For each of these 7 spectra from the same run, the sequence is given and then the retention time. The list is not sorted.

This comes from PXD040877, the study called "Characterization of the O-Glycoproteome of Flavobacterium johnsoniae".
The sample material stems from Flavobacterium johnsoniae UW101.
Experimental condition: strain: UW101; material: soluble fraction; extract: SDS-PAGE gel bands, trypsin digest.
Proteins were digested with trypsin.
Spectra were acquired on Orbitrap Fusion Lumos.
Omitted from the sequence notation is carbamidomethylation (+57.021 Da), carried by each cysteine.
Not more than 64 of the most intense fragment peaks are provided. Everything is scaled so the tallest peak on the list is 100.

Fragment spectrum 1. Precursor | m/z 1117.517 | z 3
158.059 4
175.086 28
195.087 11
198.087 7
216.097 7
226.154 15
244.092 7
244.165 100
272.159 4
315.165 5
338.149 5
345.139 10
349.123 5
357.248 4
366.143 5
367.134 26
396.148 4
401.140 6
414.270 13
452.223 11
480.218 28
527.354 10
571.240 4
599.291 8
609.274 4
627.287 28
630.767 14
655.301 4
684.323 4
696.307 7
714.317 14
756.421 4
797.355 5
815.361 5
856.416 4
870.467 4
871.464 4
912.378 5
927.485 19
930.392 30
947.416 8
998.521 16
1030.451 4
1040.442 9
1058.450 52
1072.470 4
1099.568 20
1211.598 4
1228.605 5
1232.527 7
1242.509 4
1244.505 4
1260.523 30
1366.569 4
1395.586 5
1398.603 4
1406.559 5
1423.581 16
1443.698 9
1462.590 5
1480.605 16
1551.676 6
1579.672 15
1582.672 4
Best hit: HGGDIFSTDQW[Oxidation]YGVGTGLTNETAGNNDLGIPK (prob. 90%)
Peak identities: y2+ 244.165 | y3+ 357.248 | y4+ 414.270 | y5+ 527.354 | y7+ 756.421 | y8+ 870.467 | y9+ 927.485 | y10+ 998.521 | y11+ 1099.568 | y12+ 1228.605 | y14+ 1443.698 | b2+ 195.087 | b4+ 367.134 | b5+ 480.218 | b6+ 627.287 | b7+ 714.317 | b8+ 815.361 | b9+ 930.392 | b10+ 1058.450 | b11+ 1260.523 | b11++ 630.767 | b12+ 1423.581 | b13+ 1480.605 | b14+ 1579.672 | y2-H2O+ 226.154 | b4-H2O+ 349.123 | b6-H2O+ 609.274 | b7-H2O+ 696.307 | b8-H2O+ 797.355 | b9-H2O+ 912.378 | b10-H2O+ 1040.442 | b11-H2O+ 1242.509 | b12-NH3+ 1406.559 | b13-H2O+ 1462.590 | b24-NH3++ 1232.527 | a5+ 452.223 | a6+ 599.291 | a10+ 1030.451 | a12+ 1395.586 | a14+ 1551.676 | int. TN-H2O 198.087 | int. TN 216.097 | int. DQ 244.092 | int. TGL 272.159 | int. GVGT 315.165 | int. W[Oxidation]Y-CO 338.149 | int. TDQ 345.139 | int. W[Oxidation]Y 366.143 | int. GNND 401.140 | y8+ isotope 871.464
RT: 39.5 min

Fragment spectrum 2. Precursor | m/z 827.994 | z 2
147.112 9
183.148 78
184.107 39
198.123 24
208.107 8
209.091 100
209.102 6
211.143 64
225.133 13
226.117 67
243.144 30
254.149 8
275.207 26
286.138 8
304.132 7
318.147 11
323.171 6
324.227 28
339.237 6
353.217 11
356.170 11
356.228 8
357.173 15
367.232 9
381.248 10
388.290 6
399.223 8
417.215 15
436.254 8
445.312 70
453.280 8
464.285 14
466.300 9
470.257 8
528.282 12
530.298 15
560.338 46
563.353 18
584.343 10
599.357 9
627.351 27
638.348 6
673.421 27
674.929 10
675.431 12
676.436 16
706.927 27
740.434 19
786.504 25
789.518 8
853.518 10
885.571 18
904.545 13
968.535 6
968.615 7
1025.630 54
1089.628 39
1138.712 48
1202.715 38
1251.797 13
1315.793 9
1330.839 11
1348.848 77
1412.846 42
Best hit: NKPILGM[Oxidation]VIIN[Deamidated]GLKK (prob. 99%)
Peak identities: y1+ 147.112 | y2+ 275.207 | y3+ 388.290 | y4+ 445.312 | y5+ 560.338 | y6+ 673.421 | y7+ 786.504 | y8+ 885.571 | y10+ 1089.628 | y11+ 1202.715 | y12+ 1315.793 | y13+ 1412.846 | y13++ 706.927 | b2+ 243.144 | b4+ 453.280 | y9-CH4SO+ 968.615 | y10-CH4SO+ 1025.630 | y11-CH4SO+ 1138.712 | y12-CH4SO+ 1251.797 | y13-CH4SO+ 1348.848 | y13-CH4SO++ 674.929 | b2-H2O+ 225.133 | b2-NH3+ 226.117 | b3-NH3+ 323.171 | b4-NH3+ 436.254 | int. IN[Deamidated]G 286.138 | int. GM[Oxidation]V 304.132 | int. LGM[Oxidation] 318.147 | int. PIL 324.227 | int. KPI 339.237 | int. PILG 381.248 | int. IIN[Deamidated]G 399.223 | int. LGM[Oxidation]V 417.215 | int. PILGM[Oxidation] 528.282 | int. PILGM[Oxidation]V 627.351 | y13-CH4SO++ isotope 675.431
RT: 30.8 min

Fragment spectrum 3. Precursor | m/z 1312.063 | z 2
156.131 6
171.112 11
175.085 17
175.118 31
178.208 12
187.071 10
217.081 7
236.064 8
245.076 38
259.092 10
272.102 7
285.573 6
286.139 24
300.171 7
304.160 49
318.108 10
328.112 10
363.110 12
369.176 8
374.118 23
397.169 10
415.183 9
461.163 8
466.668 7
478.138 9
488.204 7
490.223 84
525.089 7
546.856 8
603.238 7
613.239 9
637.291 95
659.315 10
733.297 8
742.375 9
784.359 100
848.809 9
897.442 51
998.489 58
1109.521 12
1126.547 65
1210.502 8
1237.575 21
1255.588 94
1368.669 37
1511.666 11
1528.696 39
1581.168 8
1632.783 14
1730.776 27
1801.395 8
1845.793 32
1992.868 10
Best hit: GLDEESFDW[Oxidation]CIEQTLFFGEER (prob. 90%)
Peak identities: y1+ 175.118 | y2+ 304.160 | y4+ 490.223 | y5+ 637.291 | y6+ 784.359 | y7+ 897.442 | y8+ 998.489 | y9+ 1126.547 | y10+ 1255.588 | y11+ 1368.669 | y12+ 1528.696 | y13+ 1730.776 | y14+ 1845.793 | y15+ 1992.868 | b2+ 171.112 | b3+ 286.139 | b4+ 415.183 | y9-NH3+ 1109.521 | y10-H2O+ 1237.575 | y12-NH3+ 1511.666 | b4-H2O+ 397.169 | b6-H2O+ 613.239 | int. GE 187.071 | int. ES 217.081 | int. DE 245.076 | int. EE 259.092 | int. DW[Oxidation] 318.108 | int. W[Oxidation]C 363.110 | int. DEE 374.118 | int. DW[Oxidation]C 478.138
RT: 49.9 min

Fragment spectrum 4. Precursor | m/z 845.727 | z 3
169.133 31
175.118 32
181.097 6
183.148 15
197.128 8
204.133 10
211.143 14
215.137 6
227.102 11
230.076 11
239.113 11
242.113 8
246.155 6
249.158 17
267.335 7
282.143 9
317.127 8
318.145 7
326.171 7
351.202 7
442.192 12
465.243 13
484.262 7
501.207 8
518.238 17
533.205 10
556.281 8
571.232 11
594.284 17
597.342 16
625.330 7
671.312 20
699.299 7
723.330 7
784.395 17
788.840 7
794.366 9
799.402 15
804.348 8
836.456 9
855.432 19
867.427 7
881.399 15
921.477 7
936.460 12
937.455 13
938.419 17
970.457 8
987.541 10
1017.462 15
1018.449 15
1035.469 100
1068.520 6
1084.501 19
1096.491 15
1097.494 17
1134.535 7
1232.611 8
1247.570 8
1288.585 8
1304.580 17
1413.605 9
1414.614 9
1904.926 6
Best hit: GITHFDLAN[Deamidated]NYGPVPGSAEENFGK (prob. 90%); alternatively GITHFDLANN[Deamidated]YGPVPGSAEENFGK (prob. 5%)
Peak identities for the first candidate: y2+ 204.133 | y3+ 351.202 | y4+ 465.243 | y5+ 594.284 | y6+ 723.330 | y7+ 794.366 | y8+ 881.399 | y9+ 938.419 | y10+ 1035.469 | y10++ 518.238 | y11+ 1134.535 | b5+ 556.281 | b6+ 671.312 | b7+ 784.395 | b8+ 855.432 | b9+ 970.457 | b10+ 1084.501 | b11+ 1247.570 | b12+ 1304.580 | y10-H2O+ 1017.462 | y10-NH3+ 1018.449 | int. PV-CO 169.133 | int. PV 197.128 | int. IT 215.137 | int. N[Deamidated]N 230.076 | int. TH 239.113 | int. PGS 242.113 | int. YGP 318.145 | int. PGSAE 442.192 | int. THFD 501.207 | int. PGSAEE 571.232
RT: 36.0 min

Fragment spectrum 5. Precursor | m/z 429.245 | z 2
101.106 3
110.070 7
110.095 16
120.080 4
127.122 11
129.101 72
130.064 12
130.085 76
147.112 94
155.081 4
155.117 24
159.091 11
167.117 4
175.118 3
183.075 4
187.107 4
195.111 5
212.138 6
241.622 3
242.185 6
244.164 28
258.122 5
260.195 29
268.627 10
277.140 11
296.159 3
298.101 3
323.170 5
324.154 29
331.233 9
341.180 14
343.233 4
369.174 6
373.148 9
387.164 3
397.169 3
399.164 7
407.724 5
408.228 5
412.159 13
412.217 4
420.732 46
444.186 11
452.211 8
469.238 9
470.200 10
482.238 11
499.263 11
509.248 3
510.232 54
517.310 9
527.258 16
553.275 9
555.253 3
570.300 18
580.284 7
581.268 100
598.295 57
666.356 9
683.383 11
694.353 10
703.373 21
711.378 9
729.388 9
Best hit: [Delta:H(2)C(2)]-KGEWALK (prob. 90%)
Peak identities: y1+ 147.112 | y2+ 260.195 | y3+ 331.233 | y4+ 517.310 | y6+ 703.373 | b1+ 155.117 | b2+ 212.138 | b3+ 341.180 | b4+ 527.258 | b5+ 598.295 | b6+ 711.378 | y1-H2O+ 129.101 | y1-NH3+ 130.085 | y2-H2O+ 242.185 | b2-NH3+ 195.111 | b3-H2O+ 323.170 | b3-NH3+ 324.154 | b4-H2O+ 509.248 | b4-NH3+ 510.232 | b5-H2O+ 580.284 | b5-NH3+ 581.268 | b6-NH3+ 694.353 | a1+ 127.122 | a4+ 499.263 | a5+ 570.300 | a6+ 683.383 | precursor-NH3++ 420.732 | int. WA 258.122 | int. GEW 373.148 | int. EWA 387.164 | int. GEWA 444.186 | Imm-K 101.106 | Imm-W 159.091
RT: 24.6 min

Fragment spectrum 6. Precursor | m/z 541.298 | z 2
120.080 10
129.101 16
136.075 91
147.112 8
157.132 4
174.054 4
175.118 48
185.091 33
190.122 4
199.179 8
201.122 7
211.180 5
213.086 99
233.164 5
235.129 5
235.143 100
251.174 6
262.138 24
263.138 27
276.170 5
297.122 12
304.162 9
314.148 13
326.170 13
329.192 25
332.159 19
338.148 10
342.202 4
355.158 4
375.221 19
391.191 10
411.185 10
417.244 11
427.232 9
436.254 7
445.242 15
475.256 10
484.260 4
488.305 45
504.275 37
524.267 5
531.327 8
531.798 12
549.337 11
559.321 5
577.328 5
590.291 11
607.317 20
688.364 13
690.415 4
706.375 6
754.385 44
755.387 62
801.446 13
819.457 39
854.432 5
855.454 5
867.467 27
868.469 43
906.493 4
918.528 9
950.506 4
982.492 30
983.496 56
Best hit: YVLW[Dioxidation]LIDK (prob. 90%)
Peak identities: y1+ 147.112 | y2+ 262.138 | y3+ 375.221 | y4+ 488.305 | y5+ 706.375 | y6+ 819.457 | y7+ 918.528 | b2+ 263.138 | y1-H2O+ 129.101 | y5-H2O+ 688.364 | y6-H2O+ 801.446 | a2+ 235.143 | int. LID 342.202 | int. LW[Dioxidation]L 445.242 | Imm-Y 136.075
RT: 37.2 min

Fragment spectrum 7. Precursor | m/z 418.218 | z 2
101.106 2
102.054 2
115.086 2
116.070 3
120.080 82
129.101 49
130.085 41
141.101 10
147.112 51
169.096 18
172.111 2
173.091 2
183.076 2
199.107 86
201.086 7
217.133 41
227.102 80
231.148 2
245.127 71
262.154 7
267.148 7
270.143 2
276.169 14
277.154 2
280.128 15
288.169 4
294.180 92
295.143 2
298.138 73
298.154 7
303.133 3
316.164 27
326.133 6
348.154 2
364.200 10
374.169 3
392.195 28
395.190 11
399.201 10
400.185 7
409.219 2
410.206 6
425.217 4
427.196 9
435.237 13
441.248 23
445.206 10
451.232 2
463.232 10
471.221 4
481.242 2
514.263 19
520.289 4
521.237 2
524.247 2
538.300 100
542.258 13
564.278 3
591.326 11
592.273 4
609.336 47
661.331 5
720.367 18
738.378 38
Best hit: PEAPFFK (prob. 99%)
Peak identities: y1+ 147.112 | y2+ 294.180 | y3+ 441.248 | y4+ 538.300 | y5+ 609.336 | y6+ 738.378 | b2+ 227.102 | b3+ 298.138 | b4+ 395.190 | b5+ 542.258 | y1-H2O+ 129.101 | y1-NH3+ 130.085 | y2-H2O+ 276.169 | y2-NH3+ 277.154 | y4-H2O+ 520.289 | y6-H2O+ 720.367 | b3-H2O+ 280.128 | b5-H2O+ 524.247 | a2+ 199.107 | a3+ 270.143 | a5+ 514.263 | int. AP-CO 141.101 | int. AP 169.096 | int. EA-CO 173.091 | int. EA-H2O 183.076 | int. EA 201.086 | int. PF-CO 217.133 | int. PF 245.127 | int. FF-CO 267.148 | int. FF 295.143 | int. APF 316.164 | int. PFF 392.195 | int. EAPF 445.206 | int. APFF 463.232 | Imm-K 101.106 | Imm-E 102.054 | Imm-F 120.080
RT: 29.6 min